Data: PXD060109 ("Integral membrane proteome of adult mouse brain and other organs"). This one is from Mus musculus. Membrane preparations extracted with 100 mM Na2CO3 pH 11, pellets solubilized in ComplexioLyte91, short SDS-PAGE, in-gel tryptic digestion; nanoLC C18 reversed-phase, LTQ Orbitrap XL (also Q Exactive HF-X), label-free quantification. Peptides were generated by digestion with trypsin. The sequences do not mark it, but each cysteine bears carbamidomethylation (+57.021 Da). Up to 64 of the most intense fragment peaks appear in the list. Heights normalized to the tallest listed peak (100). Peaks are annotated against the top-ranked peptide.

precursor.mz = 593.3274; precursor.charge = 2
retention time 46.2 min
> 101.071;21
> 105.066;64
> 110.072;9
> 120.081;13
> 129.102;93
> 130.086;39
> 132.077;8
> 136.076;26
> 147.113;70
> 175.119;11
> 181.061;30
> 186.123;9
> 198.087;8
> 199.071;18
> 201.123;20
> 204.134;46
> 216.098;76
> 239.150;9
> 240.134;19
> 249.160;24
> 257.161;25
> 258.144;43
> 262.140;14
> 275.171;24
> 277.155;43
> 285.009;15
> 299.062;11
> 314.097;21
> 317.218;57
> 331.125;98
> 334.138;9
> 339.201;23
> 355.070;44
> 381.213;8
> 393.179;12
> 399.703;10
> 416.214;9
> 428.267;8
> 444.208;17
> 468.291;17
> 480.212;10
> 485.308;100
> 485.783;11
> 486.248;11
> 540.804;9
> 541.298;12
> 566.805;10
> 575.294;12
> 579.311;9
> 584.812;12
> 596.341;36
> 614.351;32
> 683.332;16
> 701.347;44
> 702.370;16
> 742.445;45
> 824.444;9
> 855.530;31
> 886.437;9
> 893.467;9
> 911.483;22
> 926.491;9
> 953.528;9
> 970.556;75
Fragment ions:
147.113	y1
275.171	y2
485.308	y4
614.351	y5
742.445	y6
855.530	y7
428.267	y7^2
970.556	y8
485.783	y8^2
216.098	b2
331.125	b3
444.208	b4
701.347	b6
399.703	b7^2
911.483	b8
129.102	y1-H2O
130.086	y1-NH3
257.161	y2-H2O
258.144	y2-NH3
596.341	y5-H2O
953.528	y8-NH3
540.804	y9-H2O^2
541.298	y9-NH3^2
198.087	b2-H2O
199.071	b2-NH3
314.097	b3-NH3
683.332	b6-H2O
893.467	b8-H2O
416.214	a4
584.812	p-NH3^2
339.201	PLQ internal
101.071	imm. Q
Ranking:
1) SQDLKEPLQK 0.99
Chemical formula: C51H88N14O18; Precursor error: +0.1 ppm; Intensity explained: 64%; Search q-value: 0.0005; Organism: Mus musculus; Precursor neutral mass: 1184.640 Da; Peptide ends: one end was not made by the enzyme